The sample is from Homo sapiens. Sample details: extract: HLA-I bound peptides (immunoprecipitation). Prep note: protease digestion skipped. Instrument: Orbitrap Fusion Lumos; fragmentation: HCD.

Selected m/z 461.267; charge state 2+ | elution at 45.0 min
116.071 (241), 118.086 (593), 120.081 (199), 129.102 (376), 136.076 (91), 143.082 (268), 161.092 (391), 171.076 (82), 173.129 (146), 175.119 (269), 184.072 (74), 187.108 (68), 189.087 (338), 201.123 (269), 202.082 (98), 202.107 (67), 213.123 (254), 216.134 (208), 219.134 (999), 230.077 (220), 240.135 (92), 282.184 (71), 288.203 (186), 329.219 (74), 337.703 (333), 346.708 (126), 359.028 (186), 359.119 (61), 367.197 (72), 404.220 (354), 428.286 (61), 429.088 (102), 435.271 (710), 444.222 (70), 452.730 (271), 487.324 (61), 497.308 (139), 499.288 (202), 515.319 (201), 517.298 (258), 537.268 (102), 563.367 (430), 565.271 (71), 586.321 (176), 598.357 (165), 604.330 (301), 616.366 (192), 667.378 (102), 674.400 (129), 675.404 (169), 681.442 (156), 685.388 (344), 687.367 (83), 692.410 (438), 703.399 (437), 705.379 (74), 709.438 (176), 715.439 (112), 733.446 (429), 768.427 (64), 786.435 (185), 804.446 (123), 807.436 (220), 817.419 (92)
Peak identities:
ion	m/z
y1 +V	118.086
y2 +T	219.134
y7	733.446
b2 +ST	189.087
b5 +SKI	517.298
b6 +S	604.330
b7 +V	703.399
b8 +T	804.446
y2-18	201.123
y7-18	715.439
b2-18	171.076
b5-18	499.288
b6-18	586.321
b7-18	685.388
b8-18	786.435
a2	161.092
a7	675.404
int(SV)	187.108
int(SK)	216.134
int(SKI)	329.219
int(KISV)	428.286
Ranking: {"STSKISVTV": "near certain"}
Elemental formula: C39H72N10O15 | Share of listed intensity explained: 43% | Cleavages seen: 5 of 8 | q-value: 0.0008 | Measured neutral mass: 920.519 Da | Residues whose order the peaks leave open: S1-T2, S3-I5